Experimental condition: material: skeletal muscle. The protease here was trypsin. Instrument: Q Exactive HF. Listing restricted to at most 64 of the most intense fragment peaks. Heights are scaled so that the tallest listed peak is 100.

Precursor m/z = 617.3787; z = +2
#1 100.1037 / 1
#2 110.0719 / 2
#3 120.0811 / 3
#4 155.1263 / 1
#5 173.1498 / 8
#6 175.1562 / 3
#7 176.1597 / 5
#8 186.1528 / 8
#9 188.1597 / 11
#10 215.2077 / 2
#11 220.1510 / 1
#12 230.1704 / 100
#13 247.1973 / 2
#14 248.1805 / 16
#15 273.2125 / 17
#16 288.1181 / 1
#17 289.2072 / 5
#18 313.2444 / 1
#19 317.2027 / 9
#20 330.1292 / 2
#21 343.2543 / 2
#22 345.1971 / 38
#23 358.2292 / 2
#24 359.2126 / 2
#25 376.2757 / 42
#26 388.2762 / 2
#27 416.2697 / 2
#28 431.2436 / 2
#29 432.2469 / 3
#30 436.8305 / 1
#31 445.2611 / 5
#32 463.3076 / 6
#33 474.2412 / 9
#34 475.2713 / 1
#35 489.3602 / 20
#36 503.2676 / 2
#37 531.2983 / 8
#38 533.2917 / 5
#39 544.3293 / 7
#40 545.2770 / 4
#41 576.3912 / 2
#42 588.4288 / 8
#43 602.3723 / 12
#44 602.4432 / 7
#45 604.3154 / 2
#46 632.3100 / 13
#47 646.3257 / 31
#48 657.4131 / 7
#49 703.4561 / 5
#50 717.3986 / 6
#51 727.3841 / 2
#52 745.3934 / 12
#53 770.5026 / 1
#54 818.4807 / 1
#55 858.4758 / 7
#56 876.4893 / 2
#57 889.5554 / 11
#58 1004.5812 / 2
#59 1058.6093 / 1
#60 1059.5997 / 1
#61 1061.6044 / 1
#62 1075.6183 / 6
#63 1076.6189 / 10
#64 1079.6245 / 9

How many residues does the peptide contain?
Residues: 7.

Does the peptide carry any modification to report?
Yes. Modification list: a TMT 6/10/11-plex tag on the N-terminus and a TMT 6/10/11-plex tag on K7.

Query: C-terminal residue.
Lysine, K.

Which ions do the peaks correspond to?
| m/z | ion |
|---|---|
| 376.2757 | y1 |
| 489.3602 | y2 |
| 588.4288 | y3 |
| 703.4561 | y4 |
| 818.4807 | y5 |
| 317.2027 | b1 |
| 416.2697 | b2 |
| 531.2983 | b3 |
| 646.3257 | b4 |
| 745.3934 | b5 |
| 858.4758 | b6 |
| 727.3841 | b5-H2O |
| 289.2072 | a1 |
| 388.2762 | a2 |
| 717.3986 | a5 |
| 330.1292 | int(VDD) |
| 230.1704 | tag ion |

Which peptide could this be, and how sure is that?
[+229.1629]-SVDDVIK[+229.1629] (almost certain)

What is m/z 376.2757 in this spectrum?
m/z 376.2757 is y1: the last residue (K), charge 1+.

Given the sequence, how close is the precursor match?
The calculated value is m/z 617.3764, and the resulting error is +3.8 ppm.

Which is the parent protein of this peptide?
Aldehyde dehydrogenase 1A1 (Aldh1a1, P24549), residues 413 to 419.